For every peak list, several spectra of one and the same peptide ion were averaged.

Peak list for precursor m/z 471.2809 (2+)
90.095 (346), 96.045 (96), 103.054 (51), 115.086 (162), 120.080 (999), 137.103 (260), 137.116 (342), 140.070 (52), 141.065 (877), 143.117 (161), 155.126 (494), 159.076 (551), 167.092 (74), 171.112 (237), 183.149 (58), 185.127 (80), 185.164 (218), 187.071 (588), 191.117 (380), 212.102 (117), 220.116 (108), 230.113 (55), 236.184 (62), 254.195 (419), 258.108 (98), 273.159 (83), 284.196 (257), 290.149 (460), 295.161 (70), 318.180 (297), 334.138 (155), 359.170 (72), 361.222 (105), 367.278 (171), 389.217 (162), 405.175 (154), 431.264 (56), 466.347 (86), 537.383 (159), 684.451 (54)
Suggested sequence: ADAFAVIVK[+8.0142], very strong, 99%
Modified residues: a heavy SILAC label on K9
Molecular formula: C38[13C]6H72N8[15N]2O12
Bonds covered: 7 of 8
Protein match: Triosephosphate isomerase (tpiA, P0A858)
Protein positions: 239-247
Organism: Escherichia coli
Order not shown by the fragments: A1-D2
What each peak is: Imm-F 120.080; y1-18 137.116; int(AV-28) 143.117; y1 155.126; a2 159.076; int(AV) 171.112; b2 187.071; a3 230.113; y2-18 236.184; y2 254.195; b3 258.108; int(AVI) 284.196; int(AFA) 290.149; int(FAV) 318.180; int(DAF) 334.138; y3 367.278; int(AFAV) 389.217; b4 405.175; int(FAVI) 431.264; y4 466.347; y5 537.383; y6 684.451

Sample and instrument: Sample organism: Escherichia coli. Fragmentation: HCD.